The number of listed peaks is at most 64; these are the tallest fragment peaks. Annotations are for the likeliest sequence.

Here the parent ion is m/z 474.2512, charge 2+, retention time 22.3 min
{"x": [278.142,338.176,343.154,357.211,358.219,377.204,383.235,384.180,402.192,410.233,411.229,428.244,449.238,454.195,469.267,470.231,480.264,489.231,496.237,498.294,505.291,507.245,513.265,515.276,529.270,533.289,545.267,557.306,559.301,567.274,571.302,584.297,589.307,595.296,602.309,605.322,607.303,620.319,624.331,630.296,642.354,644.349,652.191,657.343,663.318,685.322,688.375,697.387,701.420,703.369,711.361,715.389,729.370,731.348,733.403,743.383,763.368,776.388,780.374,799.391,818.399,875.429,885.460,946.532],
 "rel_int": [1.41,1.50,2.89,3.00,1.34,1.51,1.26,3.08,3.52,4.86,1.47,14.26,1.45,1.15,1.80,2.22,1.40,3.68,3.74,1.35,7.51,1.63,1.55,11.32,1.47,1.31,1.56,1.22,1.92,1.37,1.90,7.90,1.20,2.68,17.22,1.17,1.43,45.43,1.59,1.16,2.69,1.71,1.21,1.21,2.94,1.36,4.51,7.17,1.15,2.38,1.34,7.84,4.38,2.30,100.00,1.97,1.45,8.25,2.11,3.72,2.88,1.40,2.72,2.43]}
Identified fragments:
377.204  y4
505.291  y5 +K
620.319  y6 +D
733.403  y7 +L
571.302  b5
729.370  b7 +AS
602.309  y6-H2O
715.389  y7-H2O
624.331  b6-H2O
711.361  b7-H2O
357.211  internal-LDK
402.192  internal-DKAS
428.244  internal-LDKA
358.219  internal-LDK iso1
Call: DVLDKASSL, 99%
Mods: none
Elemental formula: C40H70N10O16
Theoretical neutral mass: 946.4971 Da
Bonds covered: 5 of 8
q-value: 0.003
Protein's organism: Homo sapiens
Precursor neutral mass: 946.488 Da
Order not shown by the fragments: D1-V2, A6-S7, S8-L9

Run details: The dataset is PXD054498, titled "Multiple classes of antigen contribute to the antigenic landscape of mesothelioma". The sample material stems from Homo sapiens. Experimental condition: material: pleural effusion cells; clinical group: epithelioid malignant pleural mesothelioma; extract: HLA class I peptides (W6/32 immunoprecipitation). Sample preparation did not include digestion with a protease. Instrument used: Bruker Daltonics timsTOF series.